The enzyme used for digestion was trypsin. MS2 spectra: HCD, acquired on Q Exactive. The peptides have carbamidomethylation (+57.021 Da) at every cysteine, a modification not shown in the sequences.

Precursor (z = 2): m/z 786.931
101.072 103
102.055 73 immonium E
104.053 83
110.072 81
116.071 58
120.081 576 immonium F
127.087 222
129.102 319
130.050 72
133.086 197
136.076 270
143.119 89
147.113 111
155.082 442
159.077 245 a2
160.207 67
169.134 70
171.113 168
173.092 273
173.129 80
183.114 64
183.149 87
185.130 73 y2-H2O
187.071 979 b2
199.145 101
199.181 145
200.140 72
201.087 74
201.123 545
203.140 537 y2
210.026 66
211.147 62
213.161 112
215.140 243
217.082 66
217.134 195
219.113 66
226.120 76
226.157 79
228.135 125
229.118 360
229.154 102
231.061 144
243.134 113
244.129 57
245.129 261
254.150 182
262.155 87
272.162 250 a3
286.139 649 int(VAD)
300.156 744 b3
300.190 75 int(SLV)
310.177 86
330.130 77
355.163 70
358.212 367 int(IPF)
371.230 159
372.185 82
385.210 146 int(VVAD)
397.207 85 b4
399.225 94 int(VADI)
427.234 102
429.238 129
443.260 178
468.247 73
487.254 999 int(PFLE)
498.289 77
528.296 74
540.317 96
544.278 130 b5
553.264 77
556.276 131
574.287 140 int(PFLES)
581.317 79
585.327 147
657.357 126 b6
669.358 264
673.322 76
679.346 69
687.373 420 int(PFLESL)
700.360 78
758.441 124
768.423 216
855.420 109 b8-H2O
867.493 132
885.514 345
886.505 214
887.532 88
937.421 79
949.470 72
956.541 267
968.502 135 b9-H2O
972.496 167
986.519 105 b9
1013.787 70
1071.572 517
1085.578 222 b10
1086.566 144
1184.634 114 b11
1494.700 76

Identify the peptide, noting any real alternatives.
{"DAIPFLESLVVADIA": 0.99}

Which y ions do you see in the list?
y2.

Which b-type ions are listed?
b2, b3, b4, b5, b6, b9, b10 and b11.